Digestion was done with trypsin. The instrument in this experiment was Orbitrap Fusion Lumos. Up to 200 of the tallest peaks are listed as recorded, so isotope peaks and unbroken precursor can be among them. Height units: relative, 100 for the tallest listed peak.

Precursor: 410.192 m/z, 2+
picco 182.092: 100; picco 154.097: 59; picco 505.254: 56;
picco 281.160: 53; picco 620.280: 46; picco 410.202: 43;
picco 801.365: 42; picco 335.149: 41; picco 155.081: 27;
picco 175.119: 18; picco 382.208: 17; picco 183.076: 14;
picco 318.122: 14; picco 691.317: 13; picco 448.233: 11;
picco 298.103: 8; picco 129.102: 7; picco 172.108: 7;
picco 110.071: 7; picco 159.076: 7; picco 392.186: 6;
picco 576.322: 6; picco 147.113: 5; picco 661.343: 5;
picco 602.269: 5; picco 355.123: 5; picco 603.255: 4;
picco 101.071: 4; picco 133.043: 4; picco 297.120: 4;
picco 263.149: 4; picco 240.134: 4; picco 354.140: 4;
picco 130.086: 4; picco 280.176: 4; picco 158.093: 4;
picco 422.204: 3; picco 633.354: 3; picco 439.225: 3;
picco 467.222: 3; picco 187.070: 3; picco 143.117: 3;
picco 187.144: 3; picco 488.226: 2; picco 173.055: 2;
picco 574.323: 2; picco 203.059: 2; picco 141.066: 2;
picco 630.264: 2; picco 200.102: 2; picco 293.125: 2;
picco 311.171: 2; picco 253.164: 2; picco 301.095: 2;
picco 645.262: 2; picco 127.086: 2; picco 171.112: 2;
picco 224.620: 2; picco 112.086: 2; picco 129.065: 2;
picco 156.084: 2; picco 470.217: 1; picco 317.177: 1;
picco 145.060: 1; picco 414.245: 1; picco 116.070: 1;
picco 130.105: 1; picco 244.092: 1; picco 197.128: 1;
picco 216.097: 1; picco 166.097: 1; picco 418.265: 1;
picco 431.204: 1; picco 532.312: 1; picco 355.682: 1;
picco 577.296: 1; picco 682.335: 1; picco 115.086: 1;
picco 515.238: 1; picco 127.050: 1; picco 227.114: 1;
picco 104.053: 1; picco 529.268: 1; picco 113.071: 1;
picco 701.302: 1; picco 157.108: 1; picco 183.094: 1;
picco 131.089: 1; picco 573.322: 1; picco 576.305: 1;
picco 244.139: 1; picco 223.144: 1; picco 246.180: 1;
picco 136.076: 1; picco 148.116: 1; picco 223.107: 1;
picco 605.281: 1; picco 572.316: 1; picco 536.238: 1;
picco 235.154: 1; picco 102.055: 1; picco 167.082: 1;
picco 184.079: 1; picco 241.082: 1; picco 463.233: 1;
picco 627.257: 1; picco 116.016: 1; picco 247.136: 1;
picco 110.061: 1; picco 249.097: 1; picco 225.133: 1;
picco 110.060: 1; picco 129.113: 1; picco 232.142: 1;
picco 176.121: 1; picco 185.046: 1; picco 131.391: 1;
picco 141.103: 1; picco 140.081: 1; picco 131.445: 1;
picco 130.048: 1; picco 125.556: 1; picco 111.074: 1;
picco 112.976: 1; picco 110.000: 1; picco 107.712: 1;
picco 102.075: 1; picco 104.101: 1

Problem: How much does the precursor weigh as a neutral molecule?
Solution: The neutral mass is 818.369 Da, from (m/z − 1.00728) × 2.

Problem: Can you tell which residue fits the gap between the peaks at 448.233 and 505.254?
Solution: Here the gap is 57.021, a match for glycine (G) with its residue mass of 57.021.

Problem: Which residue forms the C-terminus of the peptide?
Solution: R (arginine).

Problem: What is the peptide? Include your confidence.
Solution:
- QADGLC(cam)R - near certain

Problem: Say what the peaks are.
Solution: 182.09: b2-H2O, 505.25: y4, 620.28: y5, 335.15: y2, 175.12: y1, 183.08: b2-NH3, 318.12: y2-NH3, 691.32: y6, 448.23: y3, 298.10: b3-NH3, 172.11: a2, 159.08: int AD-CO, 602.27: y5-H2O, 355.12: b4-NH3, 603.26: y5-NH3, 101.07: a1, 133.04: immonium C(cam), 297.12: b3-H2O, 354.14: b4-H2O, 158.09: y1-NH3, 467.22: b5-H2O, 187.07: int AD, 143.12: int GL-CO, 488.23: y4-NH3, 173.06: int DG, 200.10: b2, 645.26: b6, 171.11: int GL, 112.09: immonium R-NH3, 145.06: int DG-CO, 244.09: int ADG, 431.20: y3-NH3, 157.11: y1-H2O, 183.09: b2-H2O 13C, 184.08: b2-NH3 13C, 627.26: b6-H2O, 129.11: immonium R, 176.12: y1 13C, 102.08: a1 13C